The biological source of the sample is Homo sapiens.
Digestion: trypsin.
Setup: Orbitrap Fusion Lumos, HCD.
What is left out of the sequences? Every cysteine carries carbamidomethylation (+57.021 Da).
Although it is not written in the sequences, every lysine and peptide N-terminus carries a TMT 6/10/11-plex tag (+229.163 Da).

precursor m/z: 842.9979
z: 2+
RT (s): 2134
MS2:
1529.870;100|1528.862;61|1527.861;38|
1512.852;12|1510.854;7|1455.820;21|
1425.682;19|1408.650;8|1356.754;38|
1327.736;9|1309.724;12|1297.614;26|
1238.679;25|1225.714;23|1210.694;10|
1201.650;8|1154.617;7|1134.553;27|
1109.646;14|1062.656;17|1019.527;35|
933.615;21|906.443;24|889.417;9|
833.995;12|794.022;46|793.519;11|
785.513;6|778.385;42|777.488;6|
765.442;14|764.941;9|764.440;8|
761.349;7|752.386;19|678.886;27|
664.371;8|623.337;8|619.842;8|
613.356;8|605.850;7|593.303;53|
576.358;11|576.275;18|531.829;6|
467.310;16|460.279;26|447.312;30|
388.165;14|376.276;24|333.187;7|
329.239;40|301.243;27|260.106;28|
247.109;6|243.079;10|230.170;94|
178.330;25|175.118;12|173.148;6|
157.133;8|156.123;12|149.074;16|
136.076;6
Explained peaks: 136.076 (immonium Y), 230.170 (cleaved tag), 301.243 (a1), 329.239 (b1), 376.276 (y1), 447.312 (y2), 460.279 (b2), 467.310 (y4^2), 531.829 (y5^2), 576.358 (y3), 613.356 (y6^2), 619.842 (b6^2), 623.337 (b3), 678.886 (y7^2), 752.386 (b4), 833.995 (precursor-H2O^2), 933.615 (y4), 1062.656 (y5), 1109.646 (b5), 1210.694 (a6), 1225.714 (y6), 1238.679 (b6), 1309.724 (b7), 1356.754 (y7)
Suggested sequence: VMYEKEAK (confidence 99%)
Modifications: only the fixed ones | Monoisotopic mass: 1683.9838 Da | Mass error: -1.5 ppm | Explained intensity: 40% | Cleavages seen: 7 of 7 | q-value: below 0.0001 | Observed mass: 1683.981 Da